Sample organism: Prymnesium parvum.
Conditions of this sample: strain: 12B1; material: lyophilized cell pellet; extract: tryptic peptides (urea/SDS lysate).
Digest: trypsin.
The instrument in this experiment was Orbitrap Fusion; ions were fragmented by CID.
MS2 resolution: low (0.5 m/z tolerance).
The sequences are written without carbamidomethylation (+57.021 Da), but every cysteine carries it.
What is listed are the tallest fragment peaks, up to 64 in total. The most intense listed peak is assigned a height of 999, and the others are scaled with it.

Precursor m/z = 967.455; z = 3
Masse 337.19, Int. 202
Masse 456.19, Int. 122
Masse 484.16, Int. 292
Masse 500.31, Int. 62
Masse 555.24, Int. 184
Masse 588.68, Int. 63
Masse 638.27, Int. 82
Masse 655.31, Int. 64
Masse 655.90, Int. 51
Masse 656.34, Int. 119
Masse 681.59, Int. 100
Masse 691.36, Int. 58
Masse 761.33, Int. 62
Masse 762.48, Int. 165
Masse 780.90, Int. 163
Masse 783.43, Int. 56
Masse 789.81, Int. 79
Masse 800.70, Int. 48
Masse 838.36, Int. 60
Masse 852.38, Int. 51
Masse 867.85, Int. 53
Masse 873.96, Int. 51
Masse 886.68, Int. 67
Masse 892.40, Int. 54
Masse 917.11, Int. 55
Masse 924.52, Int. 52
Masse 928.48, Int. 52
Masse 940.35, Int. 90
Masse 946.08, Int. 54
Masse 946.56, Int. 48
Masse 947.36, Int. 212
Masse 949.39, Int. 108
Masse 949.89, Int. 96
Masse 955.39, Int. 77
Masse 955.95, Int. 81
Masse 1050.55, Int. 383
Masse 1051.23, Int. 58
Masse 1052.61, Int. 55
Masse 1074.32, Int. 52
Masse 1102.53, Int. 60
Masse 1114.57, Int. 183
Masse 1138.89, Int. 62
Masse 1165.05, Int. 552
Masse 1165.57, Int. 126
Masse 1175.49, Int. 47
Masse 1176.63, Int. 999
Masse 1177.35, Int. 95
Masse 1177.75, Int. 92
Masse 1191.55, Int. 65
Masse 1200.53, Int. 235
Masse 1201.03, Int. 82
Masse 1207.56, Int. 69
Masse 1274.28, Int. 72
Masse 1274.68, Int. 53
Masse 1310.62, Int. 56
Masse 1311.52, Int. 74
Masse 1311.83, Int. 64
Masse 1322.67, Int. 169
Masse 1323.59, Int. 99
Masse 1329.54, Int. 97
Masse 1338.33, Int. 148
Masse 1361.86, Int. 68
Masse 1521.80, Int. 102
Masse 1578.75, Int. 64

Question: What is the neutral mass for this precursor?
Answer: From (m/z − 1.00728) × 3 we get 2899.343 Da.

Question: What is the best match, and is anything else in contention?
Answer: {"QPQFATQYGGFDAQGKPTTDASGEALSK": "very high"}

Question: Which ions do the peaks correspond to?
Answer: 1176.63 (y12) | 1165.05 (y23(2+)) | 1050.55 (y21(2+)) | 484.16 (b4-NH3) | 1200.53 (y24(2+)) | 947.36 (b8-NH3) | 337.19 (b3-NH3 or b6(2+)) | 555.24 (b5-NH3) | 1114.57 (y22(2+)) | 1322.67 (b12-H2O) | 762.48 (y8) | 780.90 (y16(2+)) | 1338.33 (y26(2+)) | 656.34 (b6-NH3) | 681.59 (y14(2+)) | 1329.54 (y26-H2O(2+) or y26-NH3(2+)) | 1177.35 (b23(2+)) | 940.35 (y19(2+)) | 789.81 (b15-H2O(2+)) | 1274.28 (y25(2+)) | 1207.56 (b11-H2O) | 1361.86 (y14) | 1191.55 (y24-H2O(2+)) | 655.31 (b6-H2O) | 1578.75 (b15-H2O) | 761.33 (b14-H2O(2+)) | 838.36 (y17(2+)) | 691.36 (y7) | 783.43 (b7-H2O) | 946.56 (b8-H2O)

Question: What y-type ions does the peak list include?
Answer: y7, y8, y12, y14, y16, y17, y19, y21, y22, y23, y24, y25 and y26.

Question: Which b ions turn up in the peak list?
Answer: b23.

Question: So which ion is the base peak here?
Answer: The m/z 1176.63 peak is y12, meaning the last 12 residues (PTTDASGEALSK), charge 1+.

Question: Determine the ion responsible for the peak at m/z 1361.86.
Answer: You are looking at y14 at m/z 1361.86, which corresponds to the last 14 residues (GKPTTDASGEALSK), charge 1+.